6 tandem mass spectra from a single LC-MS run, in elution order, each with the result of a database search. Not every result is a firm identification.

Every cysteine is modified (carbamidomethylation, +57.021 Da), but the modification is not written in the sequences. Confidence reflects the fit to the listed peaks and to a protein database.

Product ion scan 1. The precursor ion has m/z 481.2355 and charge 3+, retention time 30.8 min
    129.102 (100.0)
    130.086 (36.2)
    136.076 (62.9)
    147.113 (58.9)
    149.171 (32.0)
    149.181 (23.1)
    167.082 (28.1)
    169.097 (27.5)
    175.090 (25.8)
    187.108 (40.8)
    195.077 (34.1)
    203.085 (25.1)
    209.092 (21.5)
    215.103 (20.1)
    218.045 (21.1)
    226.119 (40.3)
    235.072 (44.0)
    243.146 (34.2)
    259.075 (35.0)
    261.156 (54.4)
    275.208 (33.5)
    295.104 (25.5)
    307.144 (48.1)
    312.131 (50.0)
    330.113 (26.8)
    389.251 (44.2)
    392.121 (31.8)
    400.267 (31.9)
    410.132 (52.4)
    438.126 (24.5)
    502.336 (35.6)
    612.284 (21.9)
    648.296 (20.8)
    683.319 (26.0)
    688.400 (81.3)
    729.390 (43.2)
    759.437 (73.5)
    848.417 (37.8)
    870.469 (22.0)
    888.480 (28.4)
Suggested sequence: VDNN(-17.03)GAEAGEINKK
Conf.: 35%
Other candidates: VDN(-17.03)NGAEAGEINKK (confidence 35%)
What each peak is (first sequence): 147.113 y1; 275.208 y2; 389.251 y3; 502.336 y4; 688.400 y6; 759.437 y7; 888.480 y8; 215.103 b2; 648.296 b13++; 129.102 y1-H2O; 130.086 y1-NH3; 870.469 y8-H2O; 187.108 a2

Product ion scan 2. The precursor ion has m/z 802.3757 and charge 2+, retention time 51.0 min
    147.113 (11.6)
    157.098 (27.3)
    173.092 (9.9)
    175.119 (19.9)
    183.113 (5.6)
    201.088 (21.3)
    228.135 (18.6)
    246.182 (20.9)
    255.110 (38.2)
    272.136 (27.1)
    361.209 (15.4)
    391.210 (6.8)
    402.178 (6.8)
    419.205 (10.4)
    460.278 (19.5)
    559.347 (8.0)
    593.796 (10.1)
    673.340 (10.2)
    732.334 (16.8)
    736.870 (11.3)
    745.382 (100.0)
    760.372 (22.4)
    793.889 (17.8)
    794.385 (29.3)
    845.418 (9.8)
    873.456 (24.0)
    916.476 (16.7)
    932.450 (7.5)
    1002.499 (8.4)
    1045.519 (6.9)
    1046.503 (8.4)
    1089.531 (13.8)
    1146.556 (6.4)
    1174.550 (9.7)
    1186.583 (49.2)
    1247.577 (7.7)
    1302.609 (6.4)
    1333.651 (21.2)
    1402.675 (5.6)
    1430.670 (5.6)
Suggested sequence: GVAESDEN(+0.98)GNAVVDVK
Conf.: 80%
Other candidates: GVAESDENGN(+0.98)AVVDVK (confidence 15%)
What each peak is (first sequence): 147.113 y1; 246.182 y2; 361.209 y3; 460.278 y4; 559.347 y5; 916.476 y9; 1045.519 y10; 1247.577 y12; 157.098 b2; 228.135 b3

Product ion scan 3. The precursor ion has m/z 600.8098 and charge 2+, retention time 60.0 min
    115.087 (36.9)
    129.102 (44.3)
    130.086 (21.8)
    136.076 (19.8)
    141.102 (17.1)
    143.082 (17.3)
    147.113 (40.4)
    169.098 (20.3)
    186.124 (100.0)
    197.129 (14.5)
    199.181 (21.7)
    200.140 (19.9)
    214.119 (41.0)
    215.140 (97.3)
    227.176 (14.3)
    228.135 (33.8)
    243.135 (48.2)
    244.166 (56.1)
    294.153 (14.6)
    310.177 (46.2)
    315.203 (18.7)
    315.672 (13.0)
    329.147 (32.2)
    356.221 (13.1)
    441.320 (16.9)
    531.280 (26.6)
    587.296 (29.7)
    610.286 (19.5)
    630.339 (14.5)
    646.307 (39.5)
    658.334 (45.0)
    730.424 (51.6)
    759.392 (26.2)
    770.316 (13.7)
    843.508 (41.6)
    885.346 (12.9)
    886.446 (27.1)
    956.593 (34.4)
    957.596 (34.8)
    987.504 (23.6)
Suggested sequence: NVDILN(+0.98)SEAPK
Conf.: 99%
Other candidates: none in contention
What each peak is: 147.113 y1; 244.166 y2; 315.203 y3; 531.280 y5; 646.307 y6; 759.392 y7; 987.504 y9; 214.119 b2; 329.147 b3; 129.102 y1-H2O; 130.086 y1-NH3; 186.124 a2

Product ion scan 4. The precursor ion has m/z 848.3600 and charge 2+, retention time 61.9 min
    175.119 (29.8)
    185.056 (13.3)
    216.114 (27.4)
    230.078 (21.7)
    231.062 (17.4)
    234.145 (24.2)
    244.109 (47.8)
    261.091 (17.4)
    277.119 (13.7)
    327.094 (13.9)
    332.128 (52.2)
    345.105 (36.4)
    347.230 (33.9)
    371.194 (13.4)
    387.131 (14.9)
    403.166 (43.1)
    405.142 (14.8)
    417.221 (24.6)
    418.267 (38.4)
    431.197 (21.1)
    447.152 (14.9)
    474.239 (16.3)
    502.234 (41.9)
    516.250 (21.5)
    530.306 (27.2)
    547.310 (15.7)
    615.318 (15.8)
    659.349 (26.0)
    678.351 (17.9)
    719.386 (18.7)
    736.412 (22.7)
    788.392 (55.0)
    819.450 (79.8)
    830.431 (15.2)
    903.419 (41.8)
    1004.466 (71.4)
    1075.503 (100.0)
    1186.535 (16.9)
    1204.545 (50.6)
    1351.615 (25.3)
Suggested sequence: DN(+0.98)NFEATDEELNQR
Conf.: 70%
Other candidates: DNN(+0.98)FEATDEELNQR (confidence 30%)
What each peak is (first sequence): 175.119 y1; 417.221 y3; 530.306 y4; 659.349 y5; 788.392 y6; 903.419 y7; 1004.466 y8; 1075.503 y9; 1204.545 y10; 1351.615 y11; 231.062 b2; 345.105 b3; 1186.535 y10-H2O; 327.094 b3-H2O; 230.078 N(+0.98)N internal; 277.119 FE internal

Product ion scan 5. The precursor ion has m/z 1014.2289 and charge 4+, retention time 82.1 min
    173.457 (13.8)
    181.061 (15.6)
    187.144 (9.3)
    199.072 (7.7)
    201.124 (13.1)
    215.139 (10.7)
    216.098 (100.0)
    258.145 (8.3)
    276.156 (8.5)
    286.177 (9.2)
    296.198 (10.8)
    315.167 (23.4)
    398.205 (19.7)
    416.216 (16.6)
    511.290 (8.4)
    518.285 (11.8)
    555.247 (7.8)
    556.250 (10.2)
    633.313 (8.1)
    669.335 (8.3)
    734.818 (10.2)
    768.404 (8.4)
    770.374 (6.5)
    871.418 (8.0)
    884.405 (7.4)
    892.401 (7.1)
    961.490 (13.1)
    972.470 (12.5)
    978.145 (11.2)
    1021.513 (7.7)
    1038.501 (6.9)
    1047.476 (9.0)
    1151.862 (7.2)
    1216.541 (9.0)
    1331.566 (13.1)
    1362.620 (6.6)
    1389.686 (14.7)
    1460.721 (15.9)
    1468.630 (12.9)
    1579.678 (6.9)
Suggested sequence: SQVTLAYDEN(+0.98)GKVDHVDSIVVSVQHDEDTTHDEIEK picked at isotope +1
Conf.: 75%
Other candidates: SQVTLAYDENGKVDHVDSIVVSVQHDEDTTHDEIEK picked at isotope +2 (confidence 10%); SQVTLAYDENGKVDHVDSIVVSVQ(+0.98)HDEDTTHDEIEK picked at isotope +1 (confidence 5%)
What each peak is (first sequence): 276.156 y2; 518.285 y4; 633.313 y5; 770.374 y6; 871.418 y7; 972.470 y8; 1216.541 y10; 1331.566 y11; 1468.630 y12; 734.818 y12++; 1151.862 y30+++; 216.098 b2; 315.167 b3; 416.216 b4; 258.145 y2-H2O; 1038.501 y18-H2O++; 199.072 b2-NH3; 398.205 b4-H2O; 511.290 b5-H2O; 187.144 TL-CO internal; 201.124 VT internal; 215.139 TL internal; 286.177 TLA internal

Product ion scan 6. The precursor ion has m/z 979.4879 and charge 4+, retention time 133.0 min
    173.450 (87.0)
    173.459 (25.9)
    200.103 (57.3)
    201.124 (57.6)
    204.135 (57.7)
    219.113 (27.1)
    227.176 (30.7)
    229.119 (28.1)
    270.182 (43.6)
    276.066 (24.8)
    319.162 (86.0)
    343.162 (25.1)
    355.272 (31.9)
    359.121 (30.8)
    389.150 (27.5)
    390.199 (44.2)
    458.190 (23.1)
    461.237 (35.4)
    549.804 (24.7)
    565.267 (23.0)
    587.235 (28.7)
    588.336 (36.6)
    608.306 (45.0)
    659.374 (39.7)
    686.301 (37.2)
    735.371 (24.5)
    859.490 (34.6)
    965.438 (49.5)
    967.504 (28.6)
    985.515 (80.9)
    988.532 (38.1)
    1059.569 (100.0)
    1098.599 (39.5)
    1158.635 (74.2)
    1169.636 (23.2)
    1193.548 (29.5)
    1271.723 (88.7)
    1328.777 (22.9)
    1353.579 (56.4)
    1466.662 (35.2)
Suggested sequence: VGIIGAGTMGAGIAQAFAQTEGFTVVLCDINNEFAAN(+0.98)GK picked at isotope +1
Conf.: 90%
Other candidates: none in contention
What each peak is: 204.135 y2; 319.162 y3; 390.199 y4; 461.237 y5; 608.306 y6; 965.438 y9; 1193.548 y11; 1353.579 y12; 1466.662 y13; 270.182 b3; 985.515 b12; 1098.599 b13; 1169.636 b14; 967.504 b12-H2O; 343.162 DIN internal; 389.150 LCD internal

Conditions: Sample origin: Fusobacterium nucleatum subsp. nucleatum ATCC 23726. Sample details: strain: ATCC 23726; material: cells; genome: NZ_CP028109.1. Digestion enzyme: trypsin. Measured on Orbitrap Fusion (HCD).